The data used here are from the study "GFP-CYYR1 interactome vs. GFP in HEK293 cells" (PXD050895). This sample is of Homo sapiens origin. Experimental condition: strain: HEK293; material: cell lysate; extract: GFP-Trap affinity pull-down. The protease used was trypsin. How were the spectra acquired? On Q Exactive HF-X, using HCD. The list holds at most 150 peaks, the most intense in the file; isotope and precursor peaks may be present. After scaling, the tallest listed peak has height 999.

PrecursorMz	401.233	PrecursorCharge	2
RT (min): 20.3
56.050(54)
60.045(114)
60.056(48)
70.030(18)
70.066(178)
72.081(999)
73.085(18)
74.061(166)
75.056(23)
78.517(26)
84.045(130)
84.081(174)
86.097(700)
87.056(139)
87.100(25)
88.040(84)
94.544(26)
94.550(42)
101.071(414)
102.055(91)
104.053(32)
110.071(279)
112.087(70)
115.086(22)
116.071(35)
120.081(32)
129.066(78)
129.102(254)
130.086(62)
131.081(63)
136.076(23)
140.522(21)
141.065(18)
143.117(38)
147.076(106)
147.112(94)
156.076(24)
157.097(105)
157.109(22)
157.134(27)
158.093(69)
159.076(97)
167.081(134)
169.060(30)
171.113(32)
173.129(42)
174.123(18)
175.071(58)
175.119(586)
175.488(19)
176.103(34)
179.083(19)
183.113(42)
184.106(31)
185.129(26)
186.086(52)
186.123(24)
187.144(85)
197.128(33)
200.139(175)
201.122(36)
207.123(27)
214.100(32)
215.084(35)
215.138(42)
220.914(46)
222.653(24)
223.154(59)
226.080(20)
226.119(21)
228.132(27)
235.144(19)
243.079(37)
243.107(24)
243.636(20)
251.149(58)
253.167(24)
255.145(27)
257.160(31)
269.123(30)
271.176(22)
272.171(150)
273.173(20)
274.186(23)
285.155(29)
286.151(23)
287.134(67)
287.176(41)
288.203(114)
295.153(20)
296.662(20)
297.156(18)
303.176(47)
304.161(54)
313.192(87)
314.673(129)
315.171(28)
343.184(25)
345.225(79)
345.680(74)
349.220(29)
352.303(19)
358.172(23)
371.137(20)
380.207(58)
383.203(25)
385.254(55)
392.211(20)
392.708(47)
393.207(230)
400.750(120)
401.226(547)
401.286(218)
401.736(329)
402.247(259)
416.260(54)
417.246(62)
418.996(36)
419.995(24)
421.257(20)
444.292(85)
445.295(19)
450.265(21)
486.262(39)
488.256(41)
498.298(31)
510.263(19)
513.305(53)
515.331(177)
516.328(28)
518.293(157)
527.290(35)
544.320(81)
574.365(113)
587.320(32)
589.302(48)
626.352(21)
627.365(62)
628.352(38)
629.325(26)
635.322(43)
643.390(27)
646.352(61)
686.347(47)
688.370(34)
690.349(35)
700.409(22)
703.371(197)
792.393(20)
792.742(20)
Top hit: TGQAVAVR - 99%
Mods: none; Monoisotopic mass: 800.4505 Da; Explained intensity: 28%; Cleavages seen: 7 of 7; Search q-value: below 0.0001; Protein: C-terminal-binding protein 2 (CTBP2, P56545); Protein's organism: Homo sapiens
Assigned peaks: 175.119 y1 +R | 274.186 y2 +V | 345.225 y3 +A | 444.292 y4 +V | 222.653 y4++ | 515.331 y5 +A | 643.390 y6 +Q | 700.409 y7 +G | 159.076 b2 +TG | 287.134 b3 +Q | 358.172 b4 +A | 157.109 y1-H2O | 158.093 y1-NH3 | 257.160 y2-NH3 | 498.298 y5-NH3 | 141.065 b2-H2O | 269.123 b3-H2O | 510.263 b6-H2O | 74.061 a1 | 131.081 a2 | 72.081 imm. V | 84.045 imm. Q-NH3 | 101.071 imm. Q | 112.087 imm. R-NH3 | 73.085 imm. V 13C | 445.295 y4 13C